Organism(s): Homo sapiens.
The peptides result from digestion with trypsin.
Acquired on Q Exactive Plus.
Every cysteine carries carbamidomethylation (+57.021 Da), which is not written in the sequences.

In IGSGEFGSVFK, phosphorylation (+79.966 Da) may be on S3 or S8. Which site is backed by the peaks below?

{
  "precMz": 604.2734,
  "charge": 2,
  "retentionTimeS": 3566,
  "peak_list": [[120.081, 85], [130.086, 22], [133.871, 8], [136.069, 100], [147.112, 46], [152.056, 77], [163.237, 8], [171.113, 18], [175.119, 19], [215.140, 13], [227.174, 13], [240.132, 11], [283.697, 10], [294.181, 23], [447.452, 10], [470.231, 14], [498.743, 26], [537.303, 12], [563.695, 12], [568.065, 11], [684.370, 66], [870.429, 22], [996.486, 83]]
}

The modification lies on S3, hence IGS[Phospho]GEFGSVFK. Take y_5 at 537.303, y_6 at 684.370 and y_8 at 870.429: this evidence fits S3 and not S8.

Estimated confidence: 99%
Marked peaks: 120.081 [immonium F], 996.486 [y_10-98], 684.370 [y_6], 147.112 [y_1], 498.743 [y_10-98^2+], 294.181 [y_2], 870.429 [y_8], 130.086 [y_1-17], 171.113 [b_2], 470.231 [y_9-98^2+], 537.303 [y_5], 240.132 [b_3-98]